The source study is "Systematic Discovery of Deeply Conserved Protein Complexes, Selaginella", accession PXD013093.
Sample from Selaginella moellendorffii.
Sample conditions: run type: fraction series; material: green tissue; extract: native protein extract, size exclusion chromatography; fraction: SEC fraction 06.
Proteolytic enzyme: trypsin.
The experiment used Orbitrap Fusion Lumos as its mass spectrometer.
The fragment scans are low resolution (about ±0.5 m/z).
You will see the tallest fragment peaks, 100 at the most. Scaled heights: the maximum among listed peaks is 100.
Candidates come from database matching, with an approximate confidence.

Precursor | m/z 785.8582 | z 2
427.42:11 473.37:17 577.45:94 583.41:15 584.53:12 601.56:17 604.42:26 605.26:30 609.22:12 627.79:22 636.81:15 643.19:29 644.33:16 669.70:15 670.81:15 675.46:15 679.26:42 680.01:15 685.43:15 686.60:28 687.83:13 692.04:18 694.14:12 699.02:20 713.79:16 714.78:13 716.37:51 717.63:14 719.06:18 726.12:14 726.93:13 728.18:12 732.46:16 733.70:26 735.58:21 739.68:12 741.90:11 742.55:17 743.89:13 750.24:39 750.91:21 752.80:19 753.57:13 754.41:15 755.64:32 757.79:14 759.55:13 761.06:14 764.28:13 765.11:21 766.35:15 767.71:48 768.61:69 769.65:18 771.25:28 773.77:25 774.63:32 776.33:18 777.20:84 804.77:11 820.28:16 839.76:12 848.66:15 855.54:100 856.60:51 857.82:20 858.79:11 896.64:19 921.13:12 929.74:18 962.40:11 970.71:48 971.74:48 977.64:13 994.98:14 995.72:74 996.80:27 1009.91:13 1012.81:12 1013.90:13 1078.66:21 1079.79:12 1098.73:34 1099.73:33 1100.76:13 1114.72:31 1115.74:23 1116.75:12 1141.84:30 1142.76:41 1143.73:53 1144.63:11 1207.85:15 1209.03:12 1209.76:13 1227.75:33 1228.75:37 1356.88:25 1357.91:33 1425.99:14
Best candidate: TLEEQDPDWYFK
How sure: 99%
Modifications: none | Formula: C73H99N15O24 | Calculated monoisotopic mass: 1569.6987 Da | Matched intensity: 24% | Organism: Selaginella moellendorffii | Order not shown by the fragments: T1-L2, P7-W9, Y10-K12
Marked peaks:
| m/z | ion |
|---|---|
| 473.37 | b(4) |
| 583.41 | b(5)-18 |
| 601.56 | b(5) |
| 679.26 | y(10)(2+) |
| 716.37 | b(6) |
| 777.20 | parent-18(2+) |
| 855.54 | y(6) |
| 856.60 | y(6) M+1 |
| 970.71 | y(7) |
| 1098.73 | y(8) |
| 1114.72 | b(9) |
| 1115.74 | b(9) M+1 |
| 1227.75 | y(9) |
| 1356.88 | y(10) |